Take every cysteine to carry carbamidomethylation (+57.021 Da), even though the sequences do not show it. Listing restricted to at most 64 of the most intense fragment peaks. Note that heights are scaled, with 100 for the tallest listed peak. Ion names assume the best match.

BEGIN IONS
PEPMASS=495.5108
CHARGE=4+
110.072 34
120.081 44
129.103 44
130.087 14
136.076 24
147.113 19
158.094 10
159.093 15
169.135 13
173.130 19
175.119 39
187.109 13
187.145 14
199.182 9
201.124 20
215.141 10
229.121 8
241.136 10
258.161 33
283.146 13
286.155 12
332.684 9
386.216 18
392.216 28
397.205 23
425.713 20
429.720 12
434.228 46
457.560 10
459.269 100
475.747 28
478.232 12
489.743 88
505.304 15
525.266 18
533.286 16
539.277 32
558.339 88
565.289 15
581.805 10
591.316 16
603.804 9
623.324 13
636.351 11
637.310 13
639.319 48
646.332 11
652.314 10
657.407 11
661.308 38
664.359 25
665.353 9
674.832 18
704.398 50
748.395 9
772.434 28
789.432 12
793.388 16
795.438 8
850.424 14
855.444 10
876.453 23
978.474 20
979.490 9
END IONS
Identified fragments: 175.119 = y(1), 459.269 = y(4), 558.339 = y(5), 657.407 = y(6), 772.434 = y(7), 665.353 = b(6), 158.094 = y(1)-NH3, 110.072 = Imm-H
Sequence: [+43.0058]-SRAHAVEGQVEDVVGNLR
Probability: 30%
Also possible: another sequence or form, probability 70%

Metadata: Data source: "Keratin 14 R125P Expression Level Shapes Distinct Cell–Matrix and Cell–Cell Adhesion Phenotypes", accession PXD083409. organism=Homo sapiens. The sample: material: integrin adhesion complexes from keratinocytes; time: 72 h culture; extract: DTBP-crosslinked integrin adhesion complex isolation, in-gel trypsin digestion. Peptides were generated by digestion with trypsin. Analysis was carried out on Q Exactive HF.